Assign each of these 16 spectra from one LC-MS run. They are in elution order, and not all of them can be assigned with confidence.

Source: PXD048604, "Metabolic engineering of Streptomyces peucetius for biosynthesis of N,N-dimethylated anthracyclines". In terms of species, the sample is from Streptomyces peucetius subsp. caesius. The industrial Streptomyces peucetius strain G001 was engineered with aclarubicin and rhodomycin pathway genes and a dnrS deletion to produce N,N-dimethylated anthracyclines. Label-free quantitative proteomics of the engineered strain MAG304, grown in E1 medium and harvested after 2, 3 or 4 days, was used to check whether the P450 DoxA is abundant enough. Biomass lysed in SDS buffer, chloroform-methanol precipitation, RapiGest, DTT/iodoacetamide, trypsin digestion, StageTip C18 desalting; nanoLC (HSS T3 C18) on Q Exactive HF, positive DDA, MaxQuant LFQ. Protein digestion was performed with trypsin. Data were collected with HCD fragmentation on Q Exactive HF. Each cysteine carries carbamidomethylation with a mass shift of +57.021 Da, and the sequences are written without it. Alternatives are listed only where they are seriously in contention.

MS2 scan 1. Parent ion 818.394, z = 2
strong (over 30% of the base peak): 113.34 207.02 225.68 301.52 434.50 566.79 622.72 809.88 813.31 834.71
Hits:
#1 LTCEGHDHANAVRR	60%
#2 another sequence or form	40%
Ion assignments:
y10++: 566.79
b7: 813.31
parent-NH3++: 809.88

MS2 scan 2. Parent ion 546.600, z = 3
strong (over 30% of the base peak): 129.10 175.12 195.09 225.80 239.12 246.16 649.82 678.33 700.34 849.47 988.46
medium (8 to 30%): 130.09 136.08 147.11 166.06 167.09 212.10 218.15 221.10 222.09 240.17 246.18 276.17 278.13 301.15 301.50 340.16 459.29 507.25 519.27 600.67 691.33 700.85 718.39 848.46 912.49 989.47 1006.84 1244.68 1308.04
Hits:
#1 THTPGRPEACVGEAR	90%
Ion assignments:
y1: 175.12
y2: 246.16
y6: 691.33
y9: 988.46
y12++: 649.82
y13++: 700.34
b2: 239.12
b3: 340.16
b2-H2O: 221.10

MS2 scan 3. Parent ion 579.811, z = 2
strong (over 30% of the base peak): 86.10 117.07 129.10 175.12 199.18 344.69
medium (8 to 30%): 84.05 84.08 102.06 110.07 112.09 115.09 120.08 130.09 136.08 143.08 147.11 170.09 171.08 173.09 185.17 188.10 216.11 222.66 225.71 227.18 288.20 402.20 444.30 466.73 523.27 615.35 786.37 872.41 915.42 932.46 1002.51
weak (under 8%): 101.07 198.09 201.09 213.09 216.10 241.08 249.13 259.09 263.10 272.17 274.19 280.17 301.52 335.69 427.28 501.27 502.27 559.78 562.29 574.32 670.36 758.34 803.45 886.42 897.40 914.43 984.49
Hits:
#1 LIEDEDLRR	99%
Ion assignments:
y1: 175.12
y3: 444.30
y4++: 280.17
y5++: 344.69
y7++: 466.73
y8++: 523.27
b2: 227.18
b8: 984.49
y3-NH3: 427.28
y5-H2O: 670.36
y5-H2O++: 335.69
y6-NH3: 786.37
y7-H2O: 914.43
y7-NH3: 915.42
a2: 199.18
imm E-H2O: 84.05
imm L/I: 86.10
imm E: 102.06
imm R-NH3: 112.09

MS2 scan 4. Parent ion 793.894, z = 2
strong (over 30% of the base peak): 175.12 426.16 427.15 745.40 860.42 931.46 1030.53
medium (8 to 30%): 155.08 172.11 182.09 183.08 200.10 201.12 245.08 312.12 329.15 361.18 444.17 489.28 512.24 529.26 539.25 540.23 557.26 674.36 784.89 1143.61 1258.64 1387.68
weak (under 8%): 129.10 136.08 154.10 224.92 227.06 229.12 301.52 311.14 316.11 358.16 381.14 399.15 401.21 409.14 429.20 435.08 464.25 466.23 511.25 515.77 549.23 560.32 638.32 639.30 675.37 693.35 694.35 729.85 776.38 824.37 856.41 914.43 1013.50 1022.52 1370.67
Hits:
#1 QAEDIVADANAKADR	99%
Ion assignments:
y1: 175.12
y3: 361.18
y4: 489.28
y5: 560.32
y6: 674.36
y7: 745.40
y8: 860.42
y9: 931.46
y9++: 466.23
y10: 1030.53
y10++: 515.77
y11: 1143.61
y12: 1258.64
y13: 1387.68
y13++: 694.35
b2: 200.10
b3: 329.15
b4: 444.17
b5: 557.26
y9-NH3: 914.43
y10-NH3: 1013.50
y13-NH3: 1370.67
b2-H2O: 182.09
b2-NH3: 183.08
b3-H2O: 311.14
b3-NH3: 312.12
b4-H2O: 426.16
b4-NH3: 427.15
b5-H2O: 539.25
b5-NH3: 540.23
b6-H2O: 638.32
b6-NH3: 639.30
b8-H2O: 824.37
a2: 172.11
a5: 529.26
parent-H2O++: 784.89
int DI-CO: 201.12
int ED-H2O: 227.06
int DI: 229.12
int ED: 245.08
int AED: 316.11
int EDI: 358.16
int AEDI: 429.20

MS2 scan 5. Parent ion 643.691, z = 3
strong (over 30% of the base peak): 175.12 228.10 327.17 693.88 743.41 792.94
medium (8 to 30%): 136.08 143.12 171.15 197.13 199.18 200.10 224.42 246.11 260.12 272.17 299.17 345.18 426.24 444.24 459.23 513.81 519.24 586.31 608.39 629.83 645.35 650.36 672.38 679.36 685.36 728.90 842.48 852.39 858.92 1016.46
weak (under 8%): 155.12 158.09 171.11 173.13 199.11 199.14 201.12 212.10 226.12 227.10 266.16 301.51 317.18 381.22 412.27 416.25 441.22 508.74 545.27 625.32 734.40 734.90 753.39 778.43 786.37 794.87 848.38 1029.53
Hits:
#1 SGTVVVSGTDVVRPSGQRK	90%
Ion assignments:
y6: 672.38
y9++: 513.81
y12++: 650.36
y13++: 693.88
y14++: 743.41
y15++: 792.94
y16++: 842.48
b3: 246.11
b4: 345.18
b5: 444.24
y13-NH3++: 685.36
y14-H2O++: 734.40
y14-NH3++: 734.90
b3-H2O: 228.10
b4-H2O: 327.17
b5-H2O: 426.24
a4: 317.18
a5: 416.25
int VV-CO: 171.15
int TV-CO: 173.13
int VV: 199.14
int TV: 201.12

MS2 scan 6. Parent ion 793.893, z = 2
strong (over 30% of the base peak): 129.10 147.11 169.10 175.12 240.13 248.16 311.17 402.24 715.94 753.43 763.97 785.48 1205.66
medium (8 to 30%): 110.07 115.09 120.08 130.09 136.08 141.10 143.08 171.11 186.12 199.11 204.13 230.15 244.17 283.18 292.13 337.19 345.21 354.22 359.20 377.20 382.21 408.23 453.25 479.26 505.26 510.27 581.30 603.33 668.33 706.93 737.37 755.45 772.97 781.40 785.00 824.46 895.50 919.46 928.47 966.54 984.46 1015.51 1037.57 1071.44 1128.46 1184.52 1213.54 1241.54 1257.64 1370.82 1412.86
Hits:
#1 GGGSANKSFLYQETK	99%
Ion assignments:
y1: 147.11
y2: 248.16
y3: 377.20
y4: 505.26
y5: 668.33
y6: 781.40
y7: 928.47
y8: 1015.51
y10: 1257.64
b10: 919.46
y1-H2O: 129.10
y1-NH3: 130.09
y2-H2O: 230.15
y3-H2O: 359.20
imm F: 120.08
imm Y: 136.08
Probable second peptide in the scan: AAAPAPAAAAAPAAAQAPK, charge 2, m/z 793.94; its peaks: b2 143.08, y2 244.17, b4 311.17, b5 382.21, b6 479.26, y8 753.43, y9 824.46, y10 895.50, y11 966.54, y12 1037.57, y14 1205.66

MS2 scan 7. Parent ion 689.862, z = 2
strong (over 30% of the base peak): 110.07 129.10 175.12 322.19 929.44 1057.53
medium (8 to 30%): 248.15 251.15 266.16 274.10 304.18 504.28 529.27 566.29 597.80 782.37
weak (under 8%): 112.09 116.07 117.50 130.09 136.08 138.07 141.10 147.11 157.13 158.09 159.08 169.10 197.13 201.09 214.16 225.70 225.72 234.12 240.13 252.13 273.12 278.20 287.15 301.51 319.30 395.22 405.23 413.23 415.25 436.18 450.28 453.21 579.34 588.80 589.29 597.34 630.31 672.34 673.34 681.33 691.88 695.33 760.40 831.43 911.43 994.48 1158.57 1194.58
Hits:
#1 ALHKFSEIYDR	99%
Ion assignments:
y1: 175.12
y3: 453.21
y4: 566.29
y5: 695.33
y6: 782.37
y7: 929.44
y8: 1057.53
y8++: 529.27
y9: 1194.58
y9++: 597.80
b3: 322.19
b4: 450.28
y1-NH3: 158.09
y2-NH3: 273.12
y3-NH3: 436.18
y7-H2O: 911.43
y9-H2O++: 588.80
y9-NH3++: 589.29
b3-H2O: 304.18
b5-H2O: 579.34
a2: 157.13
int LH: 251.15
int HK: 266.16
int HKF: 413.23
imm H: 110.07
imm R-NH3: 112.09
imm Y: 136.08

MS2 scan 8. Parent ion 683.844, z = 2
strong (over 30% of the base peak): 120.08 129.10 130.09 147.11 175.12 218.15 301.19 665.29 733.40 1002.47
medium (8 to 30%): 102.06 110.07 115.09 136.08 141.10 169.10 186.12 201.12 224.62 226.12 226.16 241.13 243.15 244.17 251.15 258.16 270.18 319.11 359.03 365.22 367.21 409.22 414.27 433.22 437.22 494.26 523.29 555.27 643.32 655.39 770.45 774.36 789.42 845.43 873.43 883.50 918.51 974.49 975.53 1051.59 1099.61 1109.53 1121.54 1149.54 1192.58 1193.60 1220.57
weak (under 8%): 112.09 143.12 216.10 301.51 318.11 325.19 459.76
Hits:
#1 TRPSGGSMVEFAK	99%
Ion assignments:
y1: 147.11
y2: 218.15
y3: 365.22
y4: 494.26
y11: 1109.53
y11++: 555.27
b2: 258.16
b7: 643.32
b8: 774.36
b9: 873.43
b9++: 437.22
b10: 1002.47
b11: 1149.54
b12: 1220.57
y1-H2O: 129.10
y1-NH3: 130.09
y2-NH3: 201.12
b2-NH3: 241.13
a9: 845.43
a11: 1121.54
a12: 1192.58
imm E: 102.06
imm R-NH3: 112.09
imm F: 120.08

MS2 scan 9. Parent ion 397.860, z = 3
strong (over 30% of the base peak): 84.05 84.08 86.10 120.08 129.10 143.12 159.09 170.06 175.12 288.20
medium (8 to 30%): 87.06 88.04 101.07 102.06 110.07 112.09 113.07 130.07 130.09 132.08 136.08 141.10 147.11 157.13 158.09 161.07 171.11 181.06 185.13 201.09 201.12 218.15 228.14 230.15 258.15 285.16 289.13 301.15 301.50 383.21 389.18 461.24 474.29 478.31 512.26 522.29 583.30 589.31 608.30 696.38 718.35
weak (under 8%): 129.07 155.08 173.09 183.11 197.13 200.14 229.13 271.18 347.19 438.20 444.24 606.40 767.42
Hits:
#1 EDTKEDWLR	99%
Ion assignments:
y1: 175.12
y2: 288.20
y3: 474.29
y4: 589.31
y5: 718.35
y1-NH3: 158.09
y2-NH3: 271.18
y3-NH3++: 229.13
a1: 102.06
imm E-H2O: 84.05
imm K-NH3: 84.08
imm L/I: 86.10
imm D: 88.04
imm R-NH3: 112.09
imm W: 159.09

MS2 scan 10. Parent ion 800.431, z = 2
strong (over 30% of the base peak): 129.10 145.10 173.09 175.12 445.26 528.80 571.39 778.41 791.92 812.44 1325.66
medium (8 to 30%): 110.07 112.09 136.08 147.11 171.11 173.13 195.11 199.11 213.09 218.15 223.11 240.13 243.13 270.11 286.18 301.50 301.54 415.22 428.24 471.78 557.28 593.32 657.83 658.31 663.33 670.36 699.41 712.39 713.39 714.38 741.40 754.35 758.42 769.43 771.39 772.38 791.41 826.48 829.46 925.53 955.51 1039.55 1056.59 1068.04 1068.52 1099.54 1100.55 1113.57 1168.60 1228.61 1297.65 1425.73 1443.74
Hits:
#1 TALEENLAAIEGGRR	85%
#2 TALEENLAALEGGRR	15%
Mass alone cannot separate the I and L versions.
Ion assignments (best match):
y1: 175.12
y4: 445.26
y7: 758.42
y8: 829.46
y9++: 471.78
y10: 1056.59
y10++: 528.80
y11++: 593.32
y12++: 657.83
y13++: 714.38
b2: 173.09
b3: 286.18
b4: 415.22
b6: 658.31
b7: 771.39
b14: 1425.73
y4-NH3: 428.24
y5-NH3: 557.28
y6-NH3: 670.36
y7-NH3: 741.40
y8-NH3: 812.44
y9-NH3: 925.53
y10-NH3: 1039.55
y11-NH3: 1168.60
y12-NH3: 1297.65
b7-NH3: 754.35
a2: 145.10
parent-H2O++: 791.41
parent-NH3++: 791.92
int LE: 243.13
imm R-NH3: 112.09

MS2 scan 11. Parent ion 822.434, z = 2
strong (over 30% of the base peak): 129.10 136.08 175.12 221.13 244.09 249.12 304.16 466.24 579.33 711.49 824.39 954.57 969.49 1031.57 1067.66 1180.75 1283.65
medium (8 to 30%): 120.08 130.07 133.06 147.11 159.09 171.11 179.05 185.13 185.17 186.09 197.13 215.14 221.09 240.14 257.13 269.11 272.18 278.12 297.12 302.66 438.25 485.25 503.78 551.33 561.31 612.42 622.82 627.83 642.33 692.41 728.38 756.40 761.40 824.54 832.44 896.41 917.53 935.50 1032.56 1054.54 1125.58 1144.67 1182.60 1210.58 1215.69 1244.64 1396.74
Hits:
#1 DQGQALNALSEEIKK	90%
Ion assignments:
y1: 147.11
y8: 917.53
y9: 1031.57
y10: 1144.67
y11: 1215.69
b2: 244.09
y1-H2O: 129.10
y14-NH3++: 756.40

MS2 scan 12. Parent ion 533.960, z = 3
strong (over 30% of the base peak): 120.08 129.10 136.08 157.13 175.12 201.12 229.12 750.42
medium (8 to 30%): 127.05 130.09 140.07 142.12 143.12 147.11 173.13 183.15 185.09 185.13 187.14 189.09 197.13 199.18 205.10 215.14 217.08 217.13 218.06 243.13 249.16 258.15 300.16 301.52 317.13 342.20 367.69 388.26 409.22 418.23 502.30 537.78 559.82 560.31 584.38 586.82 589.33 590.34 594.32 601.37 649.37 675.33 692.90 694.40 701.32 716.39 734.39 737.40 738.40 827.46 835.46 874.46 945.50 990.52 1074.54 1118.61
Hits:
#1 ALDIIEAAKDGDLQK	99%
Ion assignments:
y1: 147.11
y3: 388.26
y5: 560.31
y6: 675.33
y8: 874.46
y9: 945.50
y10: 1074.54
y10++: 537.78
y11++: 594.32
b2: 185.13
b3: 300.16
y1-H2O: 129.10
y1-NH3: 130.09
y2-NH3: 258.15
a2: 157.13
int LDI: 342.20

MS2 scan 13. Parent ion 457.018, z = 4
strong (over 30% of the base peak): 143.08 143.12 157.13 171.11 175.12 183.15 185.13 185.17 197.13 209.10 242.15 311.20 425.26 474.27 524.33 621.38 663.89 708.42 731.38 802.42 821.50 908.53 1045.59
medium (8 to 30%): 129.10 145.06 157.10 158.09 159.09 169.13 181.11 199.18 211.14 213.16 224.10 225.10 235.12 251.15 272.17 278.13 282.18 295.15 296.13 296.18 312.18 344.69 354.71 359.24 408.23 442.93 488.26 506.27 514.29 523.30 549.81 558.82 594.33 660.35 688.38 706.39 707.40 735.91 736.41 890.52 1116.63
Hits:
#1 AAVLGSPIAHSLSPVLHR	99%
Ion assignments:
y1: 175.12
y2: 312.18
y3: 425.26
y4: 524.33
y5: 621.38
y5++: 311.20
y6: 708.42
y6++: 354.71
y7: 821.50
y8: 908.53
y9: 1045.59
y9++: 523.30
y10: 1116.63
y10++: 558.82
y12++: 663.89
y12+++: 442.93
y13++: 707.40
y14++: 735.91
b2: 143.08
b3: 242.15
y1-NH3: 158.09
y2-NH3: 295.15
y8-H2O: 890.52
y10-H2O++: 549.81
int AV-CO: 143.12
int GS: 145.06
int IA-CO: 157.13
int PV-CO: 169.13
int AV: 171.11
int AH-CO: 181.11
int PI-CO: 183.15
int IA: 185.13
int VL-CO: 185.17
int PV: 197.13
int AH: 209.10
int PI: 211.14
int VL: 213.16
int HS: 225.10
int LH: 251.15
int AHS-H2O: 278.13
int PIA: 282.18
int AHS: 296.13
int PIAHS: 506.27
y14++ iso1: 736.41

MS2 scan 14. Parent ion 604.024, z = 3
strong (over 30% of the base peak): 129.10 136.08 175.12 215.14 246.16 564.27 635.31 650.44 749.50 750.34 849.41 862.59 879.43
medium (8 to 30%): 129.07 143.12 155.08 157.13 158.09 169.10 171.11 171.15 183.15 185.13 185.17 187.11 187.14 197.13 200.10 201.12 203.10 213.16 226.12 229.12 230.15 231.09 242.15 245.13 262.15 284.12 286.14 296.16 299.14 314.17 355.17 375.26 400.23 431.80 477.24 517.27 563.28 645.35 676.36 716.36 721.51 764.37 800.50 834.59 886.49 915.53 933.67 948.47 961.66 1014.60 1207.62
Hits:
#1 LLRAPVVLVVDASSQSR	99%
Ion assignments:
y1: 175.12
y2: 262.15
y4: 477.24
y5: 564.27
y6: 635.31
y7: 750.34
y8: 849.41
y9: 948.47
b6: 650.44
b7: 749.50
b7++: 375.26
b8: 862.59
b8++: 431.80
b9: 961.66
y1-NH3: 158.09
y2-NH3: 245.13
a7: 721.51
a9: 933.67
int AP: 169.10
int VL-CO: 185.17
int PV: 197.13
int VL: 213.16
int VDA: 286.14
int VVD: 314.17

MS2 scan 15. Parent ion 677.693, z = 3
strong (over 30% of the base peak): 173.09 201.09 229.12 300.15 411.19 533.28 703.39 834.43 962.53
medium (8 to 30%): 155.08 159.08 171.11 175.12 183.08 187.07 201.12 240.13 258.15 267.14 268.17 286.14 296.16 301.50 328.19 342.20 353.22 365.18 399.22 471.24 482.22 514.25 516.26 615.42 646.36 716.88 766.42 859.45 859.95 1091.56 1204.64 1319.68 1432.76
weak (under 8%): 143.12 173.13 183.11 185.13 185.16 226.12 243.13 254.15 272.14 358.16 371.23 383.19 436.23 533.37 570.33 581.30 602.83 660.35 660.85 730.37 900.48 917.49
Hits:
#1 EAIDAVLDLEKMGLPFNR	99%
Ion assignments:
y1: 175.12
y3: 436.23
y4: 533.28
y4++: 267.14
y5: 646.36
y6: 703.39
y7: 834.43
y8: 962.53
y9: 1091.56
y10: 1204.64
y10++: 602.83
y11: 1319.68
y11++: 660.35
y12: 1432.76
y12++: 716.88
y13++: 766.42
y15++: 859.45
b2: 201.09
y2-NH3: 272.14
y4-NH3: 516.26
b2-H2O: 183.08
b3-H2O: 296.16
b4-H2O: 411.19
b5-H2O: 482.22
b6-H2O: 581.30
a2: 173.09
int AV-CO: 143.12
int DA-CO: 159.08
int AV: 171.11
int AI: 185.13
int DA: 187.07
int ID-CO: 201.12
int ID: 229.12
int EK-H2O: 240.13
int LE: 243.13
int EK: 258.15
int GLP: 268.17
int DAV: 286.14
int AID: 300.15
int VLD: 328.19
int LDL: 342.20
int LEK-H2O: 353.22
int DLE: 358.16
int LEK: 371.23
int IDAV: 399.22
int LDLE: 471.24
y11++ iso1: 660.85
y15++ iso1: 859.95

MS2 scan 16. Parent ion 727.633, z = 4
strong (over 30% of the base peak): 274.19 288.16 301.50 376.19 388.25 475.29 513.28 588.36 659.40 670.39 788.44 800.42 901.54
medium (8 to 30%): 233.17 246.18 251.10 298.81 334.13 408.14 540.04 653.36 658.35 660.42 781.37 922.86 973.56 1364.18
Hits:
#1 AAKPVGEFPIFLDYEDDVLEALSAAVK	90%
Ion assignments:
y2: 246.18
y4: 388.25
y5: 475.29
y6: 588.36
y7: 659.40
y8: 788.44
y9: 901.54
b7: 653.36
b8: 800.42
int FLD: 376.19
int DYE: 408.14